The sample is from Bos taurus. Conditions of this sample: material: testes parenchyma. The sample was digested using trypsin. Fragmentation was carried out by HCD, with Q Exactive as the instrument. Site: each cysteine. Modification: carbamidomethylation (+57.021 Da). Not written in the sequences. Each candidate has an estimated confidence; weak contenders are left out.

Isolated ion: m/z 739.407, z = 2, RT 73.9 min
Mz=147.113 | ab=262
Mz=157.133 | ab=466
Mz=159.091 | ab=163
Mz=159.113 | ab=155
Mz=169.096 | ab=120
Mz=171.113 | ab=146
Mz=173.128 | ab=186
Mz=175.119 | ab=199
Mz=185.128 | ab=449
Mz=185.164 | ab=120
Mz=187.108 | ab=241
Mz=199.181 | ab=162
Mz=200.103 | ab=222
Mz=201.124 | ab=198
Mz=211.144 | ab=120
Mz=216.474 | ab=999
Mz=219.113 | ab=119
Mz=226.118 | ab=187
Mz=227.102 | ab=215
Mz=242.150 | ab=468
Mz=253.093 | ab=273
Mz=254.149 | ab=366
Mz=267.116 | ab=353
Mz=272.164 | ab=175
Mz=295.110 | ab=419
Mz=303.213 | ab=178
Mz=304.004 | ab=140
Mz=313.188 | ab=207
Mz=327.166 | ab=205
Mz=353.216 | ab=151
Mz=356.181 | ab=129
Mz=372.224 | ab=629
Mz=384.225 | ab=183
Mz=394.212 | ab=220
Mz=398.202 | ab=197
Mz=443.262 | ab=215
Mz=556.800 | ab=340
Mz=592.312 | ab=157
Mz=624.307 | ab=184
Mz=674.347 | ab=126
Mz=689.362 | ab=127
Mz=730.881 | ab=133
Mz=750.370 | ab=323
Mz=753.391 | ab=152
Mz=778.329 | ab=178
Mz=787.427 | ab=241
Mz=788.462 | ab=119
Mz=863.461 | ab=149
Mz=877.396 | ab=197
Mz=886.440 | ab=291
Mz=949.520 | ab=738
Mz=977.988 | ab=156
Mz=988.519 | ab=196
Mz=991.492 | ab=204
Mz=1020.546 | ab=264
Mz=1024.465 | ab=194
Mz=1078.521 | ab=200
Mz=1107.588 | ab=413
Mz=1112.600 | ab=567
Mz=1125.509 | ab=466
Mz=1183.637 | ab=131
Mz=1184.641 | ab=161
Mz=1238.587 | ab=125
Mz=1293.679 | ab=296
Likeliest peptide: AISVSAPVFYAPQK [firm]
Cleavages seen: 9 of 13; Organism: Bos taurus; Measured neutral mass: 1476.799 Da
Peak identities:
949.520,y8
372.224,y3
157.133,a2
185.128,b2
1107.588,y10
254.149,b3-18
1293.679,y12
1020.546,y9
147.113,y1
443.262,y4
272.164,b3
753.391,y6
353.216,b4-18
730.881,precursor-17^2